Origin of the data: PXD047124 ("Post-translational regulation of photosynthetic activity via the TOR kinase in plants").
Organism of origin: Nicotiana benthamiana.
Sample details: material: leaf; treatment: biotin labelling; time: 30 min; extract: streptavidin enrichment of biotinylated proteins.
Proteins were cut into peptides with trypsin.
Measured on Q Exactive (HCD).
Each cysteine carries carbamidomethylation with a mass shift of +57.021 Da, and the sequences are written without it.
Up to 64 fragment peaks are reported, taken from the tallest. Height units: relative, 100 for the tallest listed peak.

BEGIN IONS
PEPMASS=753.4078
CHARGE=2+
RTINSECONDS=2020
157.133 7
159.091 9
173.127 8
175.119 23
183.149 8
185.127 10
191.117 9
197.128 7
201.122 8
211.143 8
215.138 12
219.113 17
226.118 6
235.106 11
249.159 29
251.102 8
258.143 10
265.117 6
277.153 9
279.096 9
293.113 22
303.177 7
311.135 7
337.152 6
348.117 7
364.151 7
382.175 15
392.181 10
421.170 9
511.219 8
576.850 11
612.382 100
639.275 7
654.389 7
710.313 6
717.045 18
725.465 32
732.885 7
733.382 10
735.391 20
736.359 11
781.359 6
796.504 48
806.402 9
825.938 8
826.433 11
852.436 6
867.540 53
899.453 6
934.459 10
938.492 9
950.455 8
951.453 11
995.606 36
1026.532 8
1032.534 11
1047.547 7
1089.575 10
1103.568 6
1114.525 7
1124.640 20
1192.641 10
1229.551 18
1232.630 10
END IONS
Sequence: FAYEQAAIPVIAGR, probability 0.99
Molecular formula: C70H108N18O19
Monoisotopic mass: 1504.8038 Da
Mass error: -1.8 ppm
Explained intensity: 55%
Bond coverage: 9 of 13
Order not shown by the fragments: F1-A2, P9-I11, A12-G13
Identified fragments: y_1+ at 175.12 | y_3+ at 303.18 | y_6+ at 612.38 | y_7+ at 725.47 | y_8+ at 796.50 | y_9+ at 867.54 | y_10+ at 995.61 | y_11+ at 1124.64 | b_2+ at 219.11 | b_3+ at 382.18 | b_4+ at 511.22 | b_5+ at 639.28 | b_6+ at 710.31 | a_2+ at 191.12 | AI-CO internal at 157.13 | IP-CO internal at 183.15 | AI internal at 185.13 | PV internal at 197.13 | IP internal at 211.14 | AY internal at 235.11 | YE-CO internal at 265.12 | YE internal at 293.11 | AYE internal at 364.15 | YEQ internal at 421.17